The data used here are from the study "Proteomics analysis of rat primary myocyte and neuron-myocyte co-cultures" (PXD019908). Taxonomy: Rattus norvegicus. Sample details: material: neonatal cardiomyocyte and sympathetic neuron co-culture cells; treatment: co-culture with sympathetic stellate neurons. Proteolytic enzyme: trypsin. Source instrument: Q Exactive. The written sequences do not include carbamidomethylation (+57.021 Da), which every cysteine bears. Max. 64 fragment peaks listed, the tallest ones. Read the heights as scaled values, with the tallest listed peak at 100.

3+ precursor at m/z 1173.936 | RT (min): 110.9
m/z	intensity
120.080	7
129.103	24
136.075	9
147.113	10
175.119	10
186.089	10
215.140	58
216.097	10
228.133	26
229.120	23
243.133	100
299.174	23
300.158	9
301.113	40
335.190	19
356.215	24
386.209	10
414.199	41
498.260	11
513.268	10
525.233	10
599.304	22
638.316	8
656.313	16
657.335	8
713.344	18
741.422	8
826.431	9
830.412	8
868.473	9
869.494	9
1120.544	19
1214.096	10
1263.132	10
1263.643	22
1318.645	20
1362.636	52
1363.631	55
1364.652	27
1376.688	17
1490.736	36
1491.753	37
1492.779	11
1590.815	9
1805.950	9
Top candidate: LEIGQDLVQVSVAQYADTVKPEFYLNTYSTK - 0.90
Chemical formula: C160H247N37O52
Matched intensity: 66%
Cleavages seen: 12 of 30
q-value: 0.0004
Precursor neutral mass: 3518.786 Da
Order not fixed by the main ion series: L1-E2, G4-D6, L7-V8, Q9-V19, P21-Y24, S29-T30
Assignments: 120.08 [immonium F], 129.10 [y1-H2O], 136.08 [immonium Y], 147.11 [y1], 215.14 [a2], 216.10 [internal NT], 228.13 [internal VQ], 243.13 [b2], 300.16 [y5++], 301.11 [internal GQD], 335.19 [y3], 356.22 [b3], 414.20 [internal IGQD], 498.26 [y4], 599.30 [y5], 638.32 [b6-H2O], 656.31 [b6], 713.34 [y6], 826.43 [y7], 868.47 [b8], 1362.64 [y11], 1363.63 [y11 iso1], 1490.74 [y12]